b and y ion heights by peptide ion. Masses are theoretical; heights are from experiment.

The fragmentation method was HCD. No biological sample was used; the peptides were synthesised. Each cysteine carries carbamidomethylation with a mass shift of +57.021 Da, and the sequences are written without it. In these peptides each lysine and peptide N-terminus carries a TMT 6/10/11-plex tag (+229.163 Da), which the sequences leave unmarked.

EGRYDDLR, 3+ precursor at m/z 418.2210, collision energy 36
• 175.119: 0.250 "y(1)"
• 286.671: 0.110 "b(3)(2+)"
• 288.203: 1.000 "y(2)"
• 359.213: 0.090 "b(1)"
• 403.230: 0.090 "y(3)"
• 416.234: 0.060 "b(2)"
• 425.716: 0.340 "b(5)(2+)"
• 483.230: 0.750 "b(6)(2+)"
• 518.257: 0.070 "y(4)"
• 539.772: 0.040 "b(7)(2+)"
• 681.320: 0.060 "y(5)"

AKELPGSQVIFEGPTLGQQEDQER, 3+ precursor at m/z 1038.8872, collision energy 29
• 175.119: 0.050 "y(1)"
• 304.162: 0.020 "y(2)"
• 394.258: 0.080 "b(3)(2+)"
• 432.220: 0.160 "y(3)"
• 450.800: 0.120 "b(4)(2+)"
• 499.326: 0.020 "b(5)(2+)"
• 527.837: 0.030 "b(6)(2+)"
• 547.247: 0.050 "y(4)"
• 571.353: 0.090 "b(7)(2+)"
• 635.382: 0.870 "b(8)(2+)"
• 650.810: 0.080 "y(11)(2+)"
• 658.465: 0.020 "b(2)"
• 676.290: 0.040 "y(5)"
• 679.321: 0.050 "y(12)(2+)"
• 684.916: 1.000 "b(9)(2+)"
• 741.458: 0.610 "b(10)(2+)"
• 787.508: 0.090 "b(3)"
• 804.348: 0.060 "y(6)"
• 814.992: 0.180 "b(11)(2+)"
• 817.376: 0.010 "y(14)(2+)"
• 879.514: 0.230 "b(12)(2+)"
• 900.592: 0.190 "b(4)"
• 908.024: 0.110 "b(13)(2+)"
• 932.407: 0.050 "y(7)"
• 989.428: 0.360 "y(8)"
• 1007.075: 0.040 "b(15)(2+)"
• 1054.666: 0.030 "b(6)"
• 1102.512: 0.100 "y(9)"
• 1141.698: 0.040 "b(7)"
• 1203.560: 0.050 "y(10)"
• 1269.757: 0.090 "b(8)"
• 1300.613: 0.250 "y(11)"
• 1357.634: 0.430 "y(12)"
• 1368.825: 0.110 "b(9)"
• 1481.909: 0.080 "b(10)"
• 1486.677: 0.180 "y(13)"
• 1628.978: 0.030 "b(11)"
• 1633.745: 0.250 "y(14)"
• 1746.829: 0.100 "y(15)"
• 1758.020: 0.040 "b(12)"
• 1815.042: 0.030 "b(13)"
• 1845.898: 0.020 "y(16)"

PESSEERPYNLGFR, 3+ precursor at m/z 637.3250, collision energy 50
• 175.119: 1.000 "y(1)"
• 322.187: 0.070 "y(2)"
• 379.209: 0.110 "y(3)"
• 456.266: 0.210 "b(2)"
• 492.293: 0.110 "y(4)"
• 543.298: 0.190 "b(3)"
• 606.336: 0.120 "y(5)"
• 630.330: 0.140 "b(4)"
• 759.372: 0.160 "b(5)"
• 769.399: 0.110 "y(6)"
• 866.452: 0.250 "y(7)"
• 888.415: 0.070 "b(6)"

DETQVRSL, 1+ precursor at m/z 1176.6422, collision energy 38
• 345.197: 0.240 "b(1)"
• 375.235: 0.200 "y(3)"
• 474.240: 0.360 "b(2)"
• 575.287: 0.420 "b(3)"
• 703.346: 0.850 "b(4)"
• 802.414: 0.370 "b(5)"
• 832.452: 1.000 "y(7)"
• 958.516: 0.170 "b(6)"

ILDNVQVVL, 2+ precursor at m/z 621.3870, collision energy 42
• 132.102: 0.020 "y(1)"
• 231.170: 0.080 "y(2)"
• 343.254: 0.170 "b(1)"
• 456.338: 0.130 "b(2)"
• 571.365: 0.370 "b(3)"
• 685.408: 1.000 "b(4)"
• 784.477: 0.330 "b(5)"
• 912.535: 0.230 "b(6)"

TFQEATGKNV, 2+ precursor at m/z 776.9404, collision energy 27
• 331.218: 0.700 "b(1)"
• 478.286: 0.430 "b(2)"
• 589.387: 0.120 "y(3)"
• 606.345: 0.390 "b(3)"
• 646.409: 0.350 "y(4)"
• 661.379: 0.790 "b(8)(2+)"
• 718.401: 1.000 "b(9)(2+)"
• 735.387: 0.560 "b(4)"
• 747.456: 0.370 "y(5)"
• 806.425: 0.320 "b(5)"
• 818.493: 0.570 "y(6)"
• 907.472: 0.210 "b(6)"
• 947.536: 0.330 "y(7)"
• 964.494: 0.060 "b(7)"
• 1075.594: 0.230 "y(8)"
• 1222.663: 0.330 "y(9)"

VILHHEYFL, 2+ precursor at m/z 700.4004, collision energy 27
• 279.170: 0.040 "y(2)"
• 329.239: 0.030 "b(1)"
• 415.266: 0.180 "b(5)(2+)"
• 442.234: 0.020 "y(3)"
• 442.323: 0.030 "b(2)"
• 479.787: 0.900 "b(6)(2+)"
• 555.407: 0.090 "b(3)"
• 561.319: 1.000 "b(7)(2+)"
• 571.276: 0.020 "y(4)"
• 634.853: 0.710 "b(8)(2+)"
• 692.466: 0.280 "b(4)"
• 708.335: 0.120 "y(5)"
• 829.525: 0.070 "b(5)"
• 845.394: 0.020 "y(6)"
• 958.567: 0.040 "b(6)"
• 1071.562: 0.010 "y(8)"

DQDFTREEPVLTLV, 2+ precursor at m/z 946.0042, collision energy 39
• 118.086: 0.020 "y(1)"
• 231.170: 0.250 "y(2)"
• 332.218: 0.030 "y(3)"
• 345.197: 0.730 "b(1)"
• 473.256: 0.160 "b(2)"
• 561.275: 0.200 "b(7)(2+)"
• 588.283: 1.000 "b(3)"
• 625.796: 0.720 "b(8)(2+)"
• 641.423: 0.040 "y(6)"
• 674.323: 0.760 "b(9)(2+)"
• 723.857: 0.740 "b(10)(2+)"
• 735.351: 0.370 "b(4)"
• 780.399: 0.430 "b(11)(2+)"
• 830.923: 0.250 "b(12)(2+)"
• 836.399: 0.230 "b(5)"
• 887.465: 0.070 "b(13)(2+)"
• 992.500: 0.030 "b(6)"
• 1121.542: 0.040 "b(7)"
• 1156.657: 0.030 "y(10)"
• 1250.585: 0.080 "b(8)"
• 1303.726: 0.170 "y(11)"
• 1446.706: 0.060 "b(10)"
• 1546.811: 0.090 "y(13)"